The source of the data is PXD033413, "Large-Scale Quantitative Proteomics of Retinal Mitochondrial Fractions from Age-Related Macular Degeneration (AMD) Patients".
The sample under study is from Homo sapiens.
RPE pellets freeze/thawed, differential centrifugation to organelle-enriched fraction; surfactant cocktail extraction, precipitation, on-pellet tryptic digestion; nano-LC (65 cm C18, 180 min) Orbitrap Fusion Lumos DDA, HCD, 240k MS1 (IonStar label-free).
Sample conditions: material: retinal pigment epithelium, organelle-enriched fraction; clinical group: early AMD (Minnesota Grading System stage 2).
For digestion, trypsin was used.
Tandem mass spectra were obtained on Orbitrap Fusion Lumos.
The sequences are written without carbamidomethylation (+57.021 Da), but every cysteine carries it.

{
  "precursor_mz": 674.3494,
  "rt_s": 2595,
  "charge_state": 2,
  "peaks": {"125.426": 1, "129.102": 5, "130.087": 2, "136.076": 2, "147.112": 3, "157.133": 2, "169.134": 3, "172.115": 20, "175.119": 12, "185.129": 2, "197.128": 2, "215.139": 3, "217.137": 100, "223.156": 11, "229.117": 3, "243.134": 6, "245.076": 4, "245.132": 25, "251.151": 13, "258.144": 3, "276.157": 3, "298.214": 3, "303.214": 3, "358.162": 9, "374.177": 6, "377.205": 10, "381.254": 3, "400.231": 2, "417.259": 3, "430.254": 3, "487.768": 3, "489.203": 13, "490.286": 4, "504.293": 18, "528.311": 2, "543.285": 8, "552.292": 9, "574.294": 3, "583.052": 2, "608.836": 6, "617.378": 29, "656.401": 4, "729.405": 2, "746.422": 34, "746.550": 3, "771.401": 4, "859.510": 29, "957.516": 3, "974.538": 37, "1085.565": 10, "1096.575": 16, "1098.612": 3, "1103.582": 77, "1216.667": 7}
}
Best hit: MIEDLELSNKR
Confidence: confident
PTMs: none | Chemical formula: C56H98N16O20S | Theoretical neutral mass: 1346.6864 Da | Matched intensity: 77% | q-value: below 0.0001 | Protein's organism: Homo sapiens | Order taken from the database: none
Explained peaks: 217.137 = a2, 1103.582 = y9, 974.538 = y8, 746.422 = y6, 617.378 = y5, 859.510 = y7, 245.132 = b2, 504.293 = y4, 489.203 = b4, 175.119 = y1, 1085.565 = y9-H2O, 552.292 = y9^2, 358.162 = int. IED, 543.285 = y9-H2O^2, 1216.667 = y10, 608.836 = y10^2, 374.177 = b3, 243.134 = int. IE, 215.139 = int. IE-CO, 417.259 = y3, 487.768 = y8^2, 957.516 = y8-NH3, 303.214 = y2, 430.254 = y7^2, 729.405 = y6-NH3, 400.231 = y3-NH3